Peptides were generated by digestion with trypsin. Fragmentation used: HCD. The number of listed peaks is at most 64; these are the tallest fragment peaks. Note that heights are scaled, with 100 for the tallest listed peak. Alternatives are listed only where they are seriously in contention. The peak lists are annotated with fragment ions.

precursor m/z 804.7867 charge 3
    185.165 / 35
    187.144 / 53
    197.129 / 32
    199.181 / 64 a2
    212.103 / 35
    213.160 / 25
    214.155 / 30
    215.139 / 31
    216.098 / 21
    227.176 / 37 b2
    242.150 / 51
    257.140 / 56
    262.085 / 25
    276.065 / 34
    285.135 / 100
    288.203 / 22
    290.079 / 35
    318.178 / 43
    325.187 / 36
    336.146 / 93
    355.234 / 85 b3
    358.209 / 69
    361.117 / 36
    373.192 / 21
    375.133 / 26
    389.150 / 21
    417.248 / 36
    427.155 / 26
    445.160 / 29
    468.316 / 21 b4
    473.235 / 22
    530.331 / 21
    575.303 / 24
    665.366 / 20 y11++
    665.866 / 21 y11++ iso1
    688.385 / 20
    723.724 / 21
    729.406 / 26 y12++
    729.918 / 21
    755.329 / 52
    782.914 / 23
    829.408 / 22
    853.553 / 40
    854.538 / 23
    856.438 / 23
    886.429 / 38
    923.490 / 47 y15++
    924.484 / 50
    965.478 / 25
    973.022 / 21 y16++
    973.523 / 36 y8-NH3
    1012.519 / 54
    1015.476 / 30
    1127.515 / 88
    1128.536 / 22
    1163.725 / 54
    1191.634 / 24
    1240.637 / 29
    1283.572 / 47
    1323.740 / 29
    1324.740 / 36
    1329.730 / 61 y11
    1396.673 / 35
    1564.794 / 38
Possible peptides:
#1 LLQLVC(+57.02)DIKPELHHNLTLQK, 0.90
Mods: carbamidomethylation on C6
Calculated mass: 2411.3359 Da
Mass error: +1.0 ppm
Intensity explained: 19%
Cleavages seen: 6 of 19
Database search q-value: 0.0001
Residues the ladder does not order: C6-I8, P10-K20
Looks chimeric with: VIC(+57.02)YFAAVGASQQEGGAEVDPNK/3 at m/z 804.05, with 213.160 b2; 358.209 y3; 373.192 b3; 473.235 y4; 829.408 y8; 886.429 y9; 1015.476 y10